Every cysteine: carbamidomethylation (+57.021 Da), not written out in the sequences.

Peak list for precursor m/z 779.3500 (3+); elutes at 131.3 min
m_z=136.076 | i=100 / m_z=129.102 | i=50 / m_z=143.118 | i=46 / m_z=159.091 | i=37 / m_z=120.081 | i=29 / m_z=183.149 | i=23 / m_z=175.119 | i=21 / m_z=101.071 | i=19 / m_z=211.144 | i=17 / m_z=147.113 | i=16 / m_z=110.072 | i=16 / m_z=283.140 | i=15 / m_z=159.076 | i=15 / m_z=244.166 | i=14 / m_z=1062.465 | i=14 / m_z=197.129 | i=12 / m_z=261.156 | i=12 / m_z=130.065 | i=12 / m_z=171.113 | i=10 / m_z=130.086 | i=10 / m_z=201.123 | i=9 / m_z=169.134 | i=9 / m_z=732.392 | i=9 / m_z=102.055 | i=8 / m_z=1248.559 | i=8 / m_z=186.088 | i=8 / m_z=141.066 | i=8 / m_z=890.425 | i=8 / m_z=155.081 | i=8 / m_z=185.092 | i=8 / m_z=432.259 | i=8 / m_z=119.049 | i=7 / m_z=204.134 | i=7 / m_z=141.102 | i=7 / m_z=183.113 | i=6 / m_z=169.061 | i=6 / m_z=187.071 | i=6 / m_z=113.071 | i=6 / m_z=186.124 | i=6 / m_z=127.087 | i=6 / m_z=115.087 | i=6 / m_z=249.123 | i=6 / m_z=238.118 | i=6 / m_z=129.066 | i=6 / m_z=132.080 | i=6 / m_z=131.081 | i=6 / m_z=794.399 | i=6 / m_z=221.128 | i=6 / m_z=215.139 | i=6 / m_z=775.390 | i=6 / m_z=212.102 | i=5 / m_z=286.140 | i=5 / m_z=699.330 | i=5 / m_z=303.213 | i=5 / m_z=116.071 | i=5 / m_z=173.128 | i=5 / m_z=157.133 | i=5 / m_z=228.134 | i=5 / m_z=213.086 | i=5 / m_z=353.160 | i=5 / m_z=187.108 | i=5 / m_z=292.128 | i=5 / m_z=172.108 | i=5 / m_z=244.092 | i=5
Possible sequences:
* GTPLYGQ[Deamidated]PSWWGDDEVDEKR, 0.65
* GTPLYGQPSWWGDDEVDEKR with an M+1 precursor, 0.20
The extra dalton could be deamidation or an isotope peak.
Measured neutral mass: 2335.028 Da
Fragment assignments, taking the likeliest candidate: 175.119 -> y1 | 303.213 -> y2 | 432.259 -> y3 | 775.390 -> y6 | 890.425 -> y7 | 1062.465 -> y9 | 1248.559 -> y10 | 159.076 -> b2 | 141.066 -> b2-H2O | 238.118 -> b3-H2O | 131.081 -> a2 | 228.134 -> a3 | 102.055 -> immonium E | 136.076 -> immonium Y | 159.091 -> immonium W

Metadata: The sample was obtained from Homo sapiens. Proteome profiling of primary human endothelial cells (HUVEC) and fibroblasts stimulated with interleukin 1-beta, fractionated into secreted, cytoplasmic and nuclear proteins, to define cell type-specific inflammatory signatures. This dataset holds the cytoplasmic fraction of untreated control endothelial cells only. Sample details: strain: HUVEC (primary human umbilical vein endothelial cells); material: endothelial cells; extract: cytoplasmic protein fraction; treatment: untreated control; method: Q Exactive, data-dependent acquisition, label-free. Proteins were cut into peptides with trypsin. Fragmentation was carried out by HCD.